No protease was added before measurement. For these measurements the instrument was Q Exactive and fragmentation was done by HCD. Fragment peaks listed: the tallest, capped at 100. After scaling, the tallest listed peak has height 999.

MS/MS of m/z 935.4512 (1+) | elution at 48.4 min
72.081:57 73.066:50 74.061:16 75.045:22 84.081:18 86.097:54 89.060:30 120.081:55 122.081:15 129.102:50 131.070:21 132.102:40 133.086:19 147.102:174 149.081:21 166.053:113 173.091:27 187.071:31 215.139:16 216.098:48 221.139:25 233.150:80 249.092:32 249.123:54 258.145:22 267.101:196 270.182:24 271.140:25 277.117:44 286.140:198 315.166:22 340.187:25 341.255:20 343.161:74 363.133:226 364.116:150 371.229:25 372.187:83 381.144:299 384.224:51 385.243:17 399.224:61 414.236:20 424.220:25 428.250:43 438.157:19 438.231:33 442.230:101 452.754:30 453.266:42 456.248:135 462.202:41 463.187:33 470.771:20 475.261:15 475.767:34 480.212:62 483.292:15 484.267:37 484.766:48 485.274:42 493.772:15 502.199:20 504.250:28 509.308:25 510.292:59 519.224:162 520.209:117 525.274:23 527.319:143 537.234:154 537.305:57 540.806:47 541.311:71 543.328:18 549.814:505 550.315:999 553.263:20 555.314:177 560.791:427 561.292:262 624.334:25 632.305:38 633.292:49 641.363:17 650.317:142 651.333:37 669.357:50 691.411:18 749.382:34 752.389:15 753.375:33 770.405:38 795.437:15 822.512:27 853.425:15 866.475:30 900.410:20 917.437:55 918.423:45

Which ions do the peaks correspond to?
166.053 = y1 | 267.101 = y2 | 381.144 = y3 | 480.212 = y4 | 537.234 = y5 | 650.317 = y6 | 749.382 = y7 | 187.071 = b2 | 286.140 = b3 | 399.224 = b4 | 456.248 = b5 | 555.314 = b6 | 669.357 = b7 | 770.405 = b8 | 249.092 = y2-H2O | 363.133 = y3-H2O | 462.202 = y4-H2O | 463.187 = y4-NH3 | 519.224 = y5-H2O | 520.209 = y5-NH3 | 632.305 = y6-H2O | 633.292 = y6-NH3 | 438.231 = b5-H2O | 537.305 = b6-H2O | 752.389 = b8-H2O | 753.375 = b8-NH3 | 258.145 = a3 | 371.229 = a4 | 428.250 = a5 | 527.319 = a6 | 641.363 = a7 | 917.437 = prec-H2O | 918.423 = prec-NH3 | 270.182 = internal-VIG | 271.140 = internal-GVN | 315.166 = internal-VNT | 372.187 = internal-GVNT | 384.224 = internal-IGVN | 72.081 = immonium V | 74.061 = immonium T | 86.097 = immonium L/I

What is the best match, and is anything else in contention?
1. GEVIGVNTM[Oxidation], 99%

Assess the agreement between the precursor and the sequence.
The error is +1.0 ppm, given a calculated m/z of 935.4503.

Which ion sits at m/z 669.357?
The ion b7 gives the peak at m/z 669.357; it corresponds to the first 7 residues (GEVIGVN), charge 1+.